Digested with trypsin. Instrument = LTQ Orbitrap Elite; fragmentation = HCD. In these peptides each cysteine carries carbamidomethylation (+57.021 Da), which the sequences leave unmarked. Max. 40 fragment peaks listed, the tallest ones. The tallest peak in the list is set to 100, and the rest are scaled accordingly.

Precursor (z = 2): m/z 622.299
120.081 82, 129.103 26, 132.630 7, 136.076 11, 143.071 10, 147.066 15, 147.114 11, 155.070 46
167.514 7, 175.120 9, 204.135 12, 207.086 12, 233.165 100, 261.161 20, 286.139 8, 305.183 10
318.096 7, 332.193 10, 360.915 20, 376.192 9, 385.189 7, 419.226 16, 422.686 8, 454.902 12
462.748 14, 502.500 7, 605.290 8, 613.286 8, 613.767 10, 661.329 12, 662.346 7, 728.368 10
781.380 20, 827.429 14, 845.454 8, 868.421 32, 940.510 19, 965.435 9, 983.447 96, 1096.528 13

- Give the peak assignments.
  y1 = 147.114, y3 = 332.193, y4 = 419.226, y8 = 781.380, y9 = 868.421, y10 = 983.447, y11 = 1096.528, b2 = 261.161, b3 = 376.192, y1-H2O = 129.103, y10-H2O = 965.435, a2 = 233.165, F immonium = 120.081

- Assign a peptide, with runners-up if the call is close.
  FIDSGSAFSGQK
Posterior probability: 99%
Runners-up: none